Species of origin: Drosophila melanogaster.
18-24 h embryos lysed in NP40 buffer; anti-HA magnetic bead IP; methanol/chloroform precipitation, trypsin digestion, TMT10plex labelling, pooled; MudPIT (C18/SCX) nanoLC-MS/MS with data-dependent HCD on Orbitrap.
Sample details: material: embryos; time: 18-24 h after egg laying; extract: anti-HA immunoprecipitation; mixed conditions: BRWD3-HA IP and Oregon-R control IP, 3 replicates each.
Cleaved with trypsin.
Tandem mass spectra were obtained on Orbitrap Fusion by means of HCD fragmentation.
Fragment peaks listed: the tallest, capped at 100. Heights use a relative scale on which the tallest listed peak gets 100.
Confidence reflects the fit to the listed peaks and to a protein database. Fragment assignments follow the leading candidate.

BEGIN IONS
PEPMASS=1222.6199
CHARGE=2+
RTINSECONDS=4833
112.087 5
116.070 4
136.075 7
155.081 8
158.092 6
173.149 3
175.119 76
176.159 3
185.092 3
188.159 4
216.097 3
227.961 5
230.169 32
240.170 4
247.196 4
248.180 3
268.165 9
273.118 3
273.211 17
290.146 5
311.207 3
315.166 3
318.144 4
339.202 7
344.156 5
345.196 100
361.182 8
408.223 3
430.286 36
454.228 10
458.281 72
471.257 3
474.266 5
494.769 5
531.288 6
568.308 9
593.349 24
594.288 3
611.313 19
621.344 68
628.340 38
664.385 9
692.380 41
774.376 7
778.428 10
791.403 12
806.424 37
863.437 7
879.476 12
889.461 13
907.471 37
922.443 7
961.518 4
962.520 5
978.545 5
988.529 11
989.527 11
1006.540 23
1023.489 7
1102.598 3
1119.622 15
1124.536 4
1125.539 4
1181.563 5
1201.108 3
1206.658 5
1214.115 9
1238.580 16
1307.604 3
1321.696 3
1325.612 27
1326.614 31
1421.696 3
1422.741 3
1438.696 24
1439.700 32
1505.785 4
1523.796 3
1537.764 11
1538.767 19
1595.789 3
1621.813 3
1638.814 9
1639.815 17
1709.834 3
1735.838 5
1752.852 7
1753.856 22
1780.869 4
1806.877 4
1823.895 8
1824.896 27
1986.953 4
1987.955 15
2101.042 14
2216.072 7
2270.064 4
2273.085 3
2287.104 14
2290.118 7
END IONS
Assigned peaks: y1 +R = 175.12, y2 +D = 290.15, y3 +A = 361.18, y4 +I = 474.27, y5 +G = 531.29, y6 +P = 628.34, y7 +Y = 791.40, y8 +M = 922.44, y9 +T = 1023.49, y10 +T = 1124.54, y11 +G = 1181.56, y12 +G = 1238.58, y13 +S = 1325.61, y14 +L = 1438.70, y15 +V = 1537.76, y16 +T = 1638.81, y17 +N = 1752.85, y18 +A = 1823.90, y19 +Y = 1986.95, b1 +[+229.1629]-D = 345.20, b2 +L = 458.28, b3 +Y = 621.34, b4 +A = 692.38, b5 +N = 806.42, b6 +T = 907.47, b7 +V = 1006.54, b8 +L = 1119.62, b9 +S = 1206.66, y1-17 = 158.09, y2-17 = 273.12, y3-17 = 344.16, y6-17 = 611.31, y7-17 = 774.38, y13-18 = 1307.60, y17-17 = 1735.84, y18-17 = 1806.88, b6-18 = 889.46, b7-18 = 988.53, b8-17 = 1102.60, a2 = 430.29, a3 = 593.35, a4 = 664.39, a5 = 778.43, a6 = 879.48, a7 = 978.55, precursor-17^2 = 1214.12, internal PG = 155.08, internal NT = 216.10, internal PGI = 268.17, internal NTV = 315.17, internal YPG = 318.14, internal PGIA = 339.20, internal PGIAD = 454.23, imm. R-17 = 112.09, imm. Y = 136.08, intact tag = 230.17, b7-18+i = 989.53, y10+i = 1125.54, y13+i = 1326.61, y14+i = 1439.70, y15+i = 1538.77, y16+i = 1639.82
Candidate peptides:
* [+229.1629]-DLYANTVLSGGTTMYPGIADR, probability 99%
Theoretical neutral mass: 2443.2256 Da | Mass error: -0.2 ppm | Cleavages seen: 20 of 20 | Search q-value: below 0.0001 | Order not shown by the fragments: none